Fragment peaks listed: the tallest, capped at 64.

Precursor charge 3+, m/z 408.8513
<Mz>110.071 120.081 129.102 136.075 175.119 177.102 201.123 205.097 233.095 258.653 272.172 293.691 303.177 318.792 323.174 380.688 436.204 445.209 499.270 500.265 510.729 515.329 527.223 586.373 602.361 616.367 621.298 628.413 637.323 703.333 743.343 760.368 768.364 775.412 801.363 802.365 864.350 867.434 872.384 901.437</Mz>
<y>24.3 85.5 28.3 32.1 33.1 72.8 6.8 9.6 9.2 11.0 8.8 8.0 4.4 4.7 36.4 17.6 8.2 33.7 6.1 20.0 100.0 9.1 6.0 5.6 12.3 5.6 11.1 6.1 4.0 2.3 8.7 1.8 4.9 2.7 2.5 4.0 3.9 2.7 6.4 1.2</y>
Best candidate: GFMEDEGRQR (0.99)
Formula: C49H77N17O18S
Precursor mass error: -2.6 ppm
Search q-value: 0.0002
Protein: General transcription factor 3C polypeptide 1 (GTF3C1, Q12789)
Order taken from the database: G1-F2, G7-R8
Fragment assignments:
y1 175.119
y2 303.177
y4^2 258.653
y5^2 323.174
y6 760.368
y6^2 380.688
y7^2 445.209
y8^2 510.729
b2 205.097
y4-NH3 499.270
y6-NH3 743.343
y7-NH3 872.384
y7-H2O^2 436.204
a2 177.102
immonium F 120.081

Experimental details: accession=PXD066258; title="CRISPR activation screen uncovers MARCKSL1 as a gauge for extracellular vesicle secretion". Species of origin: Homo sapiens. Proteolysis was carried out with trypsin. Fragmentation used: HCD.